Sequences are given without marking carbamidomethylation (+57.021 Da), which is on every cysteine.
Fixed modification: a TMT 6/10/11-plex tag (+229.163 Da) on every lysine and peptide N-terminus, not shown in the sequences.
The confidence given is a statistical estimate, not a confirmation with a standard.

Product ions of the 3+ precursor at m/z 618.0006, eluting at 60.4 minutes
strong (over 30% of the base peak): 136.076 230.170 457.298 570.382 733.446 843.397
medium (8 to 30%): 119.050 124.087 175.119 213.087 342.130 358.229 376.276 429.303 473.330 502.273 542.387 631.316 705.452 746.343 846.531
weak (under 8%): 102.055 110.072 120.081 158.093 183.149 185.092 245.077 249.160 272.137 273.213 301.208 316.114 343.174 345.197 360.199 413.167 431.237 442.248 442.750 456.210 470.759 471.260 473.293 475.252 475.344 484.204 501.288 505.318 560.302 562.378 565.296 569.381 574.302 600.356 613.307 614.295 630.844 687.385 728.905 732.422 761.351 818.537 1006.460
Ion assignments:
* 175.119 = y1
* 360.199 = y3
* 431.237 = y4
* 502.273 = y5
* 631.316 = y6
* 746.343 = y7
* 843.397 = y8
* 1006.460 = y9
* 301.208 = b1
* 358.229 = b2
* 457.298 = b3
* 570.382 = b4
* 733.446 = b5
* 846.531 = b6
* 158.093 = y1-NH3
* 272.137 = y2-NH3
* 343.174 = y3-NH3
* 613.307 = y6-H2O
* 614.295 = y6-NH3
* 273.213 = a1
* 429.303 = a3
* 542.387 = a4
* 705.452 = a5
* 818.537 = a6
* 185.092 = int(PD-CO)
* 213.087 = int(PD)
* 245.077 = int(DE)
* 316.114 = int(DEA)
* 342.130 = int(PDE)
* 413.167 = int(PDEA)
* 484.204 = int(PDEAA)
* 102.055 = E immonium
* 136.076 = Y immonium
* 230.170 = tag ion
Peptide candidates:
#1 AGVIYIYPDEAAANR | firm
PTMs: only the fixed ones
Calculated monoisotopic mass: 1850.9730 Da
Matched intensity: 79%
Backbone bonds with an ion: 13 of 14
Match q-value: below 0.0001
Source protein: AMP deaminase 1 (Ampd1, Q3V1D3)
Organism: Mus musculus
Neutral mass: 1850.980 Da

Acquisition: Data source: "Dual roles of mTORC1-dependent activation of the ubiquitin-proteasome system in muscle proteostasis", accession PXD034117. Biological source: Mus musculus. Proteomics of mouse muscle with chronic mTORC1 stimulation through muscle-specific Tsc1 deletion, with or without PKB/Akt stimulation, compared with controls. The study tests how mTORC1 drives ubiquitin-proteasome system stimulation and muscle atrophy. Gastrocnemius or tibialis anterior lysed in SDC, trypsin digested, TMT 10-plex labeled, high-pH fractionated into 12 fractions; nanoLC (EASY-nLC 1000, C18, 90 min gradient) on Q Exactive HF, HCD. Sample details: material: skeletal muscle. Proteins were proteolysed with trypsin. The instrument was Q Exactive HF.